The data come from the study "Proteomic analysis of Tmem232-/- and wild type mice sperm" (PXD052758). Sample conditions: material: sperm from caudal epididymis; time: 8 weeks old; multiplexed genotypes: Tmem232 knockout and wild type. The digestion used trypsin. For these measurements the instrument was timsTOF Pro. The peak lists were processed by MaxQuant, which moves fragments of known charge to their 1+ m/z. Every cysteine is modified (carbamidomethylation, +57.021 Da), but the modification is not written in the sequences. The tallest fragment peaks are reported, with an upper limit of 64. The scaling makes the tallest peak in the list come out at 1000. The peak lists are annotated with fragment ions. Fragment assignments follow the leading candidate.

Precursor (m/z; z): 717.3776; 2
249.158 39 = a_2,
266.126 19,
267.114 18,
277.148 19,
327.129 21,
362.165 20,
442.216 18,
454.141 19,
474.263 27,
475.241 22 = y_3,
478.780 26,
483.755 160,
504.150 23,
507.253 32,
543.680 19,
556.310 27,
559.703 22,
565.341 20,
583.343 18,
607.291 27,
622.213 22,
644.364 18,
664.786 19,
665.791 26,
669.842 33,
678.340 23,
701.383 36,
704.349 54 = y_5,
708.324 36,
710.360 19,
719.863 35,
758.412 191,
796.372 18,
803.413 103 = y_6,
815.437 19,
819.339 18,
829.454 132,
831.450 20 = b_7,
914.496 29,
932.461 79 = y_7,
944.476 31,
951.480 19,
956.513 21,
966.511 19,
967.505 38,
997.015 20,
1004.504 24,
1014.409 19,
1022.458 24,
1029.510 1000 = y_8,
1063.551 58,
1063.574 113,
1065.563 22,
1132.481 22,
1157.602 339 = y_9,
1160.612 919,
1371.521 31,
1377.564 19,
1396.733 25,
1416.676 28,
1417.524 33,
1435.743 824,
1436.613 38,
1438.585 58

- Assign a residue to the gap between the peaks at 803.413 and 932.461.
  Peak-to-peak difference 129.048; matches glutamate (E), residue mass 129.043.

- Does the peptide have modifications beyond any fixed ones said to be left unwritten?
  No, none.

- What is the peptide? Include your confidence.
  YLKPEVTQNWR
Confidence: 0.99
Runners-up: none

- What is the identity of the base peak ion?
  What appears at m/z 1029.510 is y_8, namely the last 8 residues (PEVTQNWR), charge 1+.

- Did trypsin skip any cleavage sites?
  There are none.

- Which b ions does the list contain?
  b7.

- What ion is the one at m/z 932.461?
  Peak at m/z 932.461, assigned y_7: the last 7 residues (EVTQNWR), charge 1+.